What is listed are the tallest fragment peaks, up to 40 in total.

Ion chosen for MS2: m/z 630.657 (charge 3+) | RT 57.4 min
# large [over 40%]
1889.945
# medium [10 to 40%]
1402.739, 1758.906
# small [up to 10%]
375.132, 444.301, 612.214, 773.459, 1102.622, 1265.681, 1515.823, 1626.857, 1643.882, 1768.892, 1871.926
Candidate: MDQLHYVTELTDRIR - 99%
PTMs: none | Formula: C81H132N24O26S | Monoisotopic mass: 1888.9465 Da | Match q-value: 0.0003 | Order taken from the database: V7-E9, L10-D12, R13-R15
Identified fragments:
375.132	b3
444.301	y3
773.459	y6
1102.622	y9
1265.681	y10
1402.739	y11
1515.823	y12
1626.857	y13-17
1643.882	y13
1758.906	y14
1889.945	precursor

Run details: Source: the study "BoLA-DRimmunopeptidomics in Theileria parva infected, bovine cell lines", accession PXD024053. Biological source: Bos taurus. The analysis was done without digesting the sample with a protease.